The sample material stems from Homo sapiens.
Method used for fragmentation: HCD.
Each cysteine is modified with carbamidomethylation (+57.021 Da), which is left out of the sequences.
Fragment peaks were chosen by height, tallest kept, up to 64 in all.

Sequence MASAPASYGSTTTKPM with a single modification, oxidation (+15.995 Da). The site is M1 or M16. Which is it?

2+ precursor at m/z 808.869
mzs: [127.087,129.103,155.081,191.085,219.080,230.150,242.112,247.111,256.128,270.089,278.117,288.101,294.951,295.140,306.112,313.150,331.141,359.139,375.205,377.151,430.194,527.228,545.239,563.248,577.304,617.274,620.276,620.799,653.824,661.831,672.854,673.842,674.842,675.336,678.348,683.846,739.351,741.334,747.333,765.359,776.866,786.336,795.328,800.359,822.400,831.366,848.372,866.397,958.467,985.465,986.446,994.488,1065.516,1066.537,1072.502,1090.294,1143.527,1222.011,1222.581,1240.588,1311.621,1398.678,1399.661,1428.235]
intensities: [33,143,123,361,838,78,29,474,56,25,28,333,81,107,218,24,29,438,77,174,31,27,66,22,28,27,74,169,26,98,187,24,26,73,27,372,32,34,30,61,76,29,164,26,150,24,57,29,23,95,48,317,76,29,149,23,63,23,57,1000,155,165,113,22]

Assigned site M1: M(+15.99)ASAPASYGSTTTKPM. M1, not M16, is consistent with b2 at 219.080, y2 at 247.111 and y12 at 1240.588.

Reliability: confident
What each peak is:
155.081  b2-64
191.085  a2
219.080  b2
230.150  internal TK
242.112  b3-64
247.111  y2
256.128  internal SAP
278.117  a3
288.101  b3-18
306.112  b3
313.150  b4-64
359.139  b4-18
375.205  y3
377.151  b4
527.228  b6-18
545.239  b6
563.248  internal PASYGS
577.304  y5
620.799  y12(2+)
678.348  y6
776.866  parent-64(2+)
795.328  b8
800.359  parent-17(2+)
822.400  y8
985.465  y9
1072.502  y10
1143.527  y11
1222.581  y12-18
1240.588  y12
1311.621  y13
1398.678  y14